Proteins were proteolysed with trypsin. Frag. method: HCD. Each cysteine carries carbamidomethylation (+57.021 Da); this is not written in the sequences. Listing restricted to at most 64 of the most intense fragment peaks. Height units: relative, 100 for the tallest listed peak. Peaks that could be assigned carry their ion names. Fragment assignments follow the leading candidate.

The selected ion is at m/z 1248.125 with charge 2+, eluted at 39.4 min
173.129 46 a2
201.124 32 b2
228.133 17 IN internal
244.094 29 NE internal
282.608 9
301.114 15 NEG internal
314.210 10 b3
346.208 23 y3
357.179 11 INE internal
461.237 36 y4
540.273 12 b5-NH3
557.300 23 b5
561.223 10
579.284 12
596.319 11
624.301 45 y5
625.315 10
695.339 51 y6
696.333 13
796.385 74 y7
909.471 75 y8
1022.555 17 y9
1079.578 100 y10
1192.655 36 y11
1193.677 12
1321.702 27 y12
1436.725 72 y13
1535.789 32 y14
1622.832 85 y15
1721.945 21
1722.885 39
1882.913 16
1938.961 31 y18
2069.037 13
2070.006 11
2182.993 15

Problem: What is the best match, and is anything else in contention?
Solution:
1) SIINEGCVSVDEIGILTAYDAQK (0.99)

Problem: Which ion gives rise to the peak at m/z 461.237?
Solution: m/z: 461.237 | Ion: y4 | Description: the last 4 residues (DAQK), charge 1+

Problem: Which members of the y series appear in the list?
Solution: y3, y4, y5, y6, y7, y8, y9, y10, y11, y12, y13, y14, y15 and y18.

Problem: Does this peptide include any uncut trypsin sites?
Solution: No missed cleavages.